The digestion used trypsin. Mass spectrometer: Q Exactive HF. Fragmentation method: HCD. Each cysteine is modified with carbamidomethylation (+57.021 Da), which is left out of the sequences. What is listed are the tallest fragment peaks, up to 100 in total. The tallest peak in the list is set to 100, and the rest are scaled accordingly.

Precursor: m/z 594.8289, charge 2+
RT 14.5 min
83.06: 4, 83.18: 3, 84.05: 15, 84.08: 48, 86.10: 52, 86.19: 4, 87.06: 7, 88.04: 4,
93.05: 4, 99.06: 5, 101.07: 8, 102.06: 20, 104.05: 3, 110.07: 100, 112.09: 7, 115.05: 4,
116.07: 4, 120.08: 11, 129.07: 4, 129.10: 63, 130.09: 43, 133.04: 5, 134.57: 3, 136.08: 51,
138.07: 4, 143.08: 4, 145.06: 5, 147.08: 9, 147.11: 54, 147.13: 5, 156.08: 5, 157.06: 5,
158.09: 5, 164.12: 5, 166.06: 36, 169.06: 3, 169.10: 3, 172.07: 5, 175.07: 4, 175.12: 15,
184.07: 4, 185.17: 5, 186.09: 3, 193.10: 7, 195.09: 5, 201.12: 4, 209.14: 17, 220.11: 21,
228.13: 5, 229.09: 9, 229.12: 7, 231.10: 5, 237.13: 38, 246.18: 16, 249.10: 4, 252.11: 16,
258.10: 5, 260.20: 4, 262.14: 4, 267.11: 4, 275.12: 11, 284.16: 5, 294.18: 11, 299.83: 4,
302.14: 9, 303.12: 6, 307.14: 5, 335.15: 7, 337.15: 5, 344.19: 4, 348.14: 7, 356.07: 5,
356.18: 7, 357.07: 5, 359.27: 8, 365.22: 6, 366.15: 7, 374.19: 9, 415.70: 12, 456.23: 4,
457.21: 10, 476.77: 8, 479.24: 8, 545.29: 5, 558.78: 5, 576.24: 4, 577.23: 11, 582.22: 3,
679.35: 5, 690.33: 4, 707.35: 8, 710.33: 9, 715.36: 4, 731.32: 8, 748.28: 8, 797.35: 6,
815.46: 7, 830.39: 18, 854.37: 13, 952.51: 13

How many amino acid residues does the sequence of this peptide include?
10 residues long.

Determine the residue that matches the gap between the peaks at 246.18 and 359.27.
The interval measures 113.09 and matches leucine or isoleucine (L/I), residue mass 113.08.

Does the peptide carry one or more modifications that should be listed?
Modifications to report: none.

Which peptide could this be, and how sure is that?
VHHNNLDIVK
Estimated confidence: near certain, 99%

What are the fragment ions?
imm. K-NH3 84.08 | imm. L/I 86.10 | imm. N 87.06 | imm. D 88.04 | imm. H 110.07 | y1-H2O 129.10 | y1-NH3 130.09 | y1 147.11 | a2 209.14 | b2 237.13 | y2 246.18 | b3-H2O 356.18 | y3 359.27 | HNN internal 366.15 | b3 374.19 | b7²⁺ 415.70 | NNLD internal 457.21 | y8²⁺ 476.77 | HNNL internal 479.24 | y9²⁺ 545.29 | b6 715.36 | y7 815.46 | b7 830.39 | y8 952.51

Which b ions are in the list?
b2, b3, b6 and b7.

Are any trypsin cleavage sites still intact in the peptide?
It has none.

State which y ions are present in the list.
y1, y2, y3, y7, y8 and y9.

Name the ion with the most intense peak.
m/z 110.07 is identified as imm. H, representing the immonium ion of histidine.